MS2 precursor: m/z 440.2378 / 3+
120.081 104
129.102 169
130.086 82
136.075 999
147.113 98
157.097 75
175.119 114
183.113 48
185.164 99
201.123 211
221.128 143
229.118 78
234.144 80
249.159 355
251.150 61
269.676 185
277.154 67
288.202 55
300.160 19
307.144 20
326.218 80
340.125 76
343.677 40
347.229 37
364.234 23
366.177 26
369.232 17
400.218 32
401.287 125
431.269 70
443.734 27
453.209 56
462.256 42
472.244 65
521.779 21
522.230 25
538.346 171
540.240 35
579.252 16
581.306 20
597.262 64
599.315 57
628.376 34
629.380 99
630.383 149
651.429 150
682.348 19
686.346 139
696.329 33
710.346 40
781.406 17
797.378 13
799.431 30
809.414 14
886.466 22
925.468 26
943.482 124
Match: YLVGSLSHDISK
Certainty: confident
Alternatives: nothing close
Monoisotopic mass: 1317.6929 Da | Bonds covered: 10 of 11 | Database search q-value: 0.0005 | Species: Mus musculus | Observed mass: 1317.692 Da | Termini: one end was not made by the enzyme | Order taken from the database: Y1-L2
Peak labels:
mz,ion
129.102,y1-H2O+
130.086,y1-NH3+
136.075,imm(Y)
147.113,y1+
157.097,int. VG
183.113,int. SL-H2O
201.123,int. SL
229.118,int. DI
234.144,y2+
249.159,a2+
277.154,b2+
300.160,y5++
340.125,int. SHD
343.677,y6++
347.229,y3+
366.177,int. HDI
400.218,y7++
443.734,y8++
453.209,int. LSHD
462.256,y4+
472.244,y9++
521.779,y10++
581.306,y5-H2O+
599.315,y5+
686.346,y6+
799.431,y7+
886.466,y8+
925.468,y9-H2O+
943.482,y9+

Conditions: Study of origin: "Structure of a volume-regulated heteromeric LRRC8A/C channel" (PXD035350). The study covers Homo sapiens and Mus musculus. Digest: trypsin. MS used: Orbitrap Exploris 480.